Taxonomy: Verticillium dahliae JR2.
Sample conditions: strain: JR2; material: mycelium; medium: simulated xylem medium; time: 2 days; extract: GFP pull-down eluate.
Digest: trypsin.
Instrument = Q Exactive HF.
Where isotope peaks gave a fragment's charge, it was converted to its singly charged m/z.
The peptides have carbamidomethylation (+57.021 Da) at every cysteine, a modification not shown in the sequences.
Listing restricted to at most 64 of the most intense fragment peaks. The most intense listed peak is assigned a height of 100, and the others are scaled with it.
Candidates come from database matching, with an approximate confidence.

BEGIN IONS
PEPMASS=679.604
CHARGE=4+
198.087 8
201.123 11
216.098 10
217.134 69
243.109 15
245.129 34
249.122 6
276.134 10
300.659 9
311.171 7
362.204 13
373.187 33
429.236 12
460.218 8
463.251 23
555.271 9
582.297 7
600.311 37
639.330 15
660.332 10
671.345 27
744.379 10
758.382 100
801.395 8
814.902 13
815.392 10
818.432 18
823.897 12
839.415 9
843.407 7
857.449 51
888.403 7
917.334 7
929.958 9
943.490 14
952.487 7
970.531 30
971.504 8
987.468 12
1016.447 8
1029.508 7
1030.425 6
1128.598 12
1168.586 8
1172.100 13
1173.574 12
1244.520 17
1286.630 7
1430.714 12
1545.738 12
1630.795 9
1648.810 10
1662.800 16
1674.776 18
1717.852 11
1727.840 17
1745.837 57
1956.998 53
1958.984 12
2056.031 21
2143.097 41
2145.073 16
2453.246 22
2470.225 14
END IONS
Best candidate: PFQSLSVASIERDESVLVSAHTSAGK
Reliability: almost certain
Molecular formula: C117H191N33O41
Intensity explained: 71%
Backbone bonds with an ion: 16 of 25
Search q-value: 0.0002
Peptide ends: one end was not made by the enzyme
Fragment assignments:
198.087 → internal-QS-18
201.123 → internal-SL
216.098 → internal-QS
217.134 → a(2)
245.129 → b(2)
276.134 → internal-FQ
300.659 → y(6)^2+
362.204 → y(4)
373.187 → b(3)
429.236 → y(9)^2+
460.218 → b(4)
463.251 → y(5)
582.297 → y(6)-18
600.311 → y(6)
660.332 → b(6)
671.345 → y(7)
758.382 → y(8)
814.902 → b(15)-18^2+
815.392 → b(15)-17^2+
823.897 → b(15)^2+
857.449 → y(9)
943.490 → y(18)^2+
970.531 → y(10)
1128.598 → y(22)^2+
1168.586 → b(22)-18^2+
1172.100 → y(23)^2+
1430.714 → b(13)
1727.840 → b(16)-18
1745.837 → b(16)
1956.998 → y(19)
2056.031 → y(20)
2143.097 → y(21)
2453.246 → y(24)-18